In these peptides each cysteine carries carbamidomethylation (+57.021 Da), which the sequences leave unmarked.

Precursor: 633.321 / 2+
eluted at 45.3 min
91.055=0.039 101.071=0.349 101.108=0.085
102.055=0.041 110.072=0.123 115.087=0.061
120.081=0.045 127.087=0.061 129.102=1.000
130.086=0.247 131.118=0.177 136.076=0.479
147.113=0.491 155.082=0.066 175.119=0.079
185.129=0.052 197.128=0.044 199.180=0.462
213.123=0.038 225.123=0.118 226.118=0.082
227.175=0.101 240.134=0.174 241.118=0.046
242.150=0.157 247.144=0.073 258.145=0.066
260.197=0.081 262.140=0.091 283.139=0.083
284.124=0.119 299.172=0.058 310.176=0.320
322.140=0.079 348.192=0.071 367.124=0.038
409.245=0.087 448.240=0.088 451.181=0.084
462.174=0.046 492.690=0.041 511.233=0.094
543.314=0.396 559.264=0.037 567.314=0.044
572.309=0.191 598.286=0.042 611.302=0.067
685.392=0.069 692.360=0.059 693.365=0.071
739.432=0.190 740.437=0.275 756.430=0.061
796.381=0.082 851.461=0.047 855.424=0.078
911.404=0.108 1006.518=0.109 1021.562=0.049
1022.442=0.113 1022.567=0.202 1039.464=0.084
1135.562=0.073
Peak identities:
mz,ion
101.071,immonium Q
101.108,immonium K
129.102,y1-H2O
130.086,y1-NH3
136.076,immonium Y
147.113,y1
199.180,a2
227.175,b2
262.140,y2
448.240,y4
511.233,y9-H2O^2
611.302,y5
796.381,y7
911.404,y8
1022.442,y9-NH3
1039.464,y9
Best candidate: LLQDANYSVDK [0.99]
Molecular formula: C55H88N14O20 | Bonds covered: 7 of 10 | Species: Dicentrarchus labrax | Order not fixed by the main ion series: A5-N6, S8-V9
Probably mixed in: KESYAIYVYK (2+, m/z 632.33): b2 258.145, y2 310.176, y3 409.245, y4 572.309, y5 685.392, b6 692.360, y6 756.430, b7 855.424, y8 1006.518, y9 1135.562

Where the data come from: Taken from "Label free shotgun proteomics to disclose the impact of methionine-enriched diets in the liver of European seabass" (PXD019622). The sample comes from Dicentrarchus labrax. Experimental condition: material: liver; time: 85 days of feeding. Peptides were generated by digestion with trypsin. The mass spectrometer used for acquisition was Q Exactive.